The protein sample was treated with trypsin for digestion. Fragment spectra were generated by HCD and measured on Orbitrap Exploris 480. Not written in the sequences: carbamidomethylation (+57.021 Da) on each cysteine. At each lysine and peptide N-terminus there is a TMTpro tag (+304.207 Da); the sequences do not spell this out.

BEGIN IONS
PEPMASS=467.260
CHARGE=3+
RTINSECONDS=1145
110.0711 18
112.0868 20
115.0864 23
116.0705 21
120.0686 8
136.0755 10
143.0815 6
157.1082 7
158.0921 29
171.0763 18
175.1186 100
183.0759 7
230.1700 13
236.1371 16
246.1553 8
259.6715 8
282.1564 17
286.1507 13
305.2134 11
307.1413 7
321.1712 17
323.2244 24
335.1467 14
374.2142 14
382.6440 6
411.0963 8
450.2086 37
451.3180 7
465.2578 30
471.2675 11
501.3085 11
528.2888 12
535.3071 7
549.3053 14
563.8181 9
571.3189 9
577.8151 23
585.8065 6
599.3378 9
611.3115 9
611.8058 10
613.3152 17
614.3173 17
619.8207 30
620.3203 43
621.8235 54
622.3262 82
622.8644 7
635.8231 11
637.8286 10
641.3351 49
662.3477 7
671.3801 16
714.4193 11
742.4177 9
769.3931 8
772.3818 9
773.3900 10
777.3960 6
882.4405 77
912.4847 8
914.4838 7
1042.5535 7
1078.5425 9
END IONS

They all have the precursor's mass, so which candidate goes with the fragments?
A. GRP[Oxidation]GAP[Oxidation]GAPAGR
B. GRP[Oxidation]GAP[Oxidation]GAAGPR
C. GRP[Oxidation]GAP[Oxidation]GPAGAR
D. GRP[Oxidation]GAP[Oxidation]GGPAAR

C
Looking at matched b and y ions, we get 11 for A, 10 for B, 14 for C and 12 for D.

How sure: very likely, 90%
Identified fragments: 175.1186: y1, 246.1553: y2, 374.2142: y4, 471.2675: y5, 236.1371: y5++, 528.2888: y6, 641.3351: y7, 321.1712: y7++, 769.3931: y9, 882.4405: y10, 259.6715: b2++, 465.2578: b7++, 549.3053: b9++, 577.8151: b10++, 157.1082: y1-H2O, 158.0921: y1-NH3, 286.1507: y3-NH3, 501.3085: b2-NH3, 671.3801: b4-NH3, 742.4177: b5-NH3, 912.4847: b7-NH3, 143.0815: P[Oxidation]G-CO internal, 171.0763: P[Oxidation]G internal, 112.0868: imm. R-NH3, 305.2134: intact tag